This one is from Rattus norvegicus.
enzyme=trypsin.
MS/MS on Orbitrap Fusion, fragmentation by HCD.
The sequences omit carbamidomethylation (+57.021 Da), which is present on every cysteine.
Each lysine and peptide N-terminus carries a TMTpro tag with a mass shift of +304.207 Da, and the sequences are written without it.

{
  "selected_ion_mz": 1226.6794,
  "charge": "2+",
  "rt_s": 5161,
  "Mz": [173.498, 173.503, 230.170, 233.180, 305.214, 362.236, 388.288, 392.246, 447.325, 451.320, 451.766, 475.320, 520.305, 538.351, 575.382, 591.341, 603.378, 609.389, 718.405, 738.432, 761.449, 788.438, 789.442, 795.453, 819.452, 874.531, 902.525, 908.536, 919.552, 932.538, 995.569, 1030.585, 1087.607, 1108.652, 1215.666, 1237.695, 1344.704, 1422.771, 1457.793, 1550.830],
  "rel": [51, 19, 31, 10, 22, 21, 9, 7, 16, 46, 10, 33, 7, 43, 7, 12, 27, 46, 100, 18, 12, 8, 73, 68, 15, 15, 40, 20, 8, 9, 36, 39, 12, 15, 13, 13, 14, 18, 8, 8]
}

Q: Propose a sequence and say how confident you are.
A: GLQDALQGQELSLGEASK [high, 99%]

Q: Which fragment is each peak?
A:
718.405  b4
789.442  b5
795.453  y5
609.389  y3
451.320  y1
538.351  y2
902.525  b6
1030.585  b7
995.569  y7
475.320  b2
603.378  b3
305.214  cleaved tag
362.236  b1
908.536  y6
1422.771  y11
738.432  y4
447.325  a2
874.531  a6
1108.652  y8
1344.704  b10
1215.666  b9
1237.695  y9
761.449  a5
1087.607  b8
1457.793  b11
1550.830  y12
575.382  a3

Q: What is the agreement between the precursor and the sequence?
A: m/z calculated: 1226.6806. Resulting error: -1.0 ppm.